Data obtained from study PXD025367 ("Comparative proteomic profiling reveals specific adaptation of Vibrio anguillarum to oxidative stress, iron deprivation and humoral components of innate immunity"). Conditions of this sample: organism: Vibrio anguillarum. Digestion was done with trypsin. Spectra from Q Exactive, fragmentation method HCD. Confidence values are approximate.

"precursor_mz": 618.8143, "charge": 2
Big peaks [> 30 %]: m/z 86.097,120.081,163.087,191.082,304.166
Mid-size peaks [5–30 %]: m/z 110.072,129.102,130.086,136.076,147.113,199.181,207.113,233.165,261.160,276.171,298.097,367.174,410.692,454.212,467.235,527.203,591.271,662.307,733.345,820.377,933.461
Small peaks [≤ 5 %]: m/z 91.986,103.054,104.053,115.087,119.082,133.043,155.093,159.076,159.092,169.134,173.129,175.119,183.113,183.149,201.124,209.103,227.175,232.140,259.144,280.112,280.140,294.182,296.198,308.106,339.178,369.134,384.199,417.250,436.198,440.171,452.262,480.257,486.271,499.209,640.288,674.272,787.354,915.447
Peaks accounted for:
147.113 → y1 +K
294.182 → y2 +F
454.212 → y3 +C[+57.0215]
591.271 → y4 +H
662.307 → y5 +A
733.345 → y6 +A
367.174 → y6^2+
820.377 → y7 +S
410.692 → y7^2+
933.461 → y8 +L
467.235 → y8^2+
191.082 → b1 +[+43.0058]-F
304.166 → b2 +I
417.250 → b3 +L
129.102 → y1-H2O
130.086 → y1-NH3
436.198 → y3-H2O
915.447 → y8-H2O
486.271 → b4-H2O
163.087 → a1
276.171 → a2
159.076 → int SA
173.129 → int LS-CO
183.113 → int LS-H2O
199.181 → int IL-CO
201.124 → int LS
209.103 → int AH
227.175 → int IL
280.112 → int C[+57.0215]F-CO
280.140 → int AAH
298.097 → int HC[+57.0215]
308.106 → int C[+57.0215]F
369.134 → int AHC[+57.0215]
440.171 → int AAHC[+57.0215]
86.097 → immonium L/I
110.072 → immonium H
120.081 → immonium F
133.043 → immonium C(cam)
Top candidate: [+43.0058]-FILSAAHC[+57.0215]FK (prob. 90%)
Modifications: carbamylation on the N-terminus and carbamidomethylation on C8 | Calculated mass: 1235.6121 Da | Mass error: +1.6 ppm | Share of listed intensity explained: 85% | Bond coverage: 9 of 9 | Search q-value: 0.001 | Neutral mass: 1235.614 Da | Order not shown by the fragments: none